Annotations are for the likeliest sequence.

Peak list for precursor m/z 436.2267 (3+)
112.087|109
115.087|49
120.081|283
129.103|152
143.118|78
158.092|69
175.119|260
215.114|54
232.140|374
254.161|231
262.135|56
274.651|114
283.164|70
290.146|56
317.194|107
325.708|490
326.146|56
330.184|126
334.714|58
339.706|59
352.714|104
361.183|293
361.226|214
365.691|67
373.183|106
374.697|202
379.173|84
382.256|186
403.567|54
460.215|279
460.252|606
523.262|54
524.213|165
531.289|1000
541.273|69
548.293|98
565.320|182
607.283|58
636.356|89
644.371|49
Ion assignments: 175.119 is y1 +R, 232.140 is y2 +G, 361.183 is y3 +E, 460.252 is y4 +V, 531.289 is y5 +A, 644.371 is y6 +I, 254.161 is b2 +RP, 382.256 is b3 +K, 158.092 is y1-NH3, 215.114 is y2-NH3, 565.320 is b5-H3PO4, 283.164 is b5-H3PO4^2, 339.706 is b6-H3PO4^2, 403.567 is prec-H3PO4^3, 112.087 is R-NH3 immonium
Candidate sequences:
- RPKS[Phospho]NIAVEGR [high]
Modified residues: phosphorylation on S4; Precursor neutral mass: 1305.658 Da; Stretches of unproven order: R1-P2, S4-N5

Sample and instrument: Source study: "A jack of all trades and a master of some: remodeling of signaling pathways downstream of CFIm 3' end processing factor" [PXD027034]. The sample comes from Homo sapiens. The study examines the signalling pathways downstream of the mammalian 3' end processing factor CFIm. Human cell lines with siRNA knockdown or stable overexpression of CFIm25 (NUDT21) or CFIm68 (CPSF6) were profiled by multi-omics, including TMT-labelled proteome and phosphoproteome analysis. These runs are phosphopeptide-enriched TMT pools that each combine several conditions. Sample conditions: material: cultured cells (cell line). Note that the instrument was Q Exactive HF.